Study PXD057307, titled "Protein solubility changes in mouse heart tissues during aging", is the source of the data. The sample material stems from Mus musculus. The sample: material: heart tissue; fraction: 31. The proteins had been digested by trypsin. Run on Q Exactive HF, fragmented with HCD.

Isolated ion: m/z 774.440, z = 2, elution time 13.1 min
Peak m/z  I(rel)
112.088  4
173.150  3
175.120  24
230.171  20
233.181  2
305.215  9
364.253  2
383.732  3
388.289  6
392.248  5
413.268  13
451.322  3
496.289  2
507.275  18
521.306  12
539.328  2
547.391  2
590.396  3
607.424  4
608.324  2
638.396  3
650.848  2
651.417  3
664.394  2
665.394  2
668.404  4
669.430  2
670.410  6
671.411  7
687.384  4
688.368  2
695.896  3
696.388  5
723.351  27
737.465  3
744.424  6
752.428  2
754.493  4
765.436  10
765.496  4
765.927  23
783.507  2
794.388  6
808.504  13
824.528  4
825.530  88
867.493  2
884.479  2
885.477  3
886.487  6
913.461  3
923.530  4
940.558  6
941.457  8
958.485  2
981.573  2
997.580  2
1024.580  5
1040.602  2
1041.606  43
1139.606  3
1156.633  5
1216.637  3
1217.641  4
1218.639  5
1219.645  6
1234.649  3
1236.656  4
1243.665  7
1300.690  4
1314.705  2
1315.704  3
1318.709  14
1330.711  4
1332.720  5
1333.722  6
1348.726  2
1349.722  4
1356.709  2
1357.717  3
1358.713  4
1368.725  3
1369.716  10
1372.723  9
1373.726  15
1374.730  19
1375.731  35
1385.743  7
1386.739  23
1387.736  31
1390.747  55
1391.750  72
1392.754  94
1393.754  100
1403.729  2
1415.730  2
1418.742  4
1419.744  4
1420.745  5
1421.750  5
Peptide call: [TMTpro]-SDTDAFK[TMTpro]R
Conf.: very strong
PTMs: a TMTpro tag on the N-terminus and a TMTpro tag on K7; Chemical formula: C55[13C]14H112N14[15N]4O21; Theoretical neutral mass: 1546.8601 Da; Backbone bonds with an ion: 7 of 7; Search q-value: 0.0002; Protein match: Carnitine O-palmitoyltransferase 2, mitochondrial (Cpt2, P52825); Protein's organism: Mus musculus; Residues the ladder does not order: none
Marked peaks:
y4+: 825.530
y6+: 1041.606
b4+: 723.351
y1+: 175.120
p-NH3++: 765.927
b2+: 507.275
y4++: 413.268
y4-NH3+: 808.504
y6++: 521.306
p-H2O++: 765.436
cleaved tag: 305.215
b6+: 941.457
b5+: 794.388
y5+: 940.558
y6-NH3+: 1024.580
y7+: 1156.633
b1+: 392.248
y3+: 754.493
y5-NH3+: 923.530
R-NH3 immonium: 112.088
y2+: 607.424
b7++: 687.384
y2-NH3+: 590.396
a6+: 913.461
internal AFK[TMTpro]: 651.417
y3-NH3+: 737.465
y7-NH3+: 1139.606
b3+: 608.324
a1+: 364.253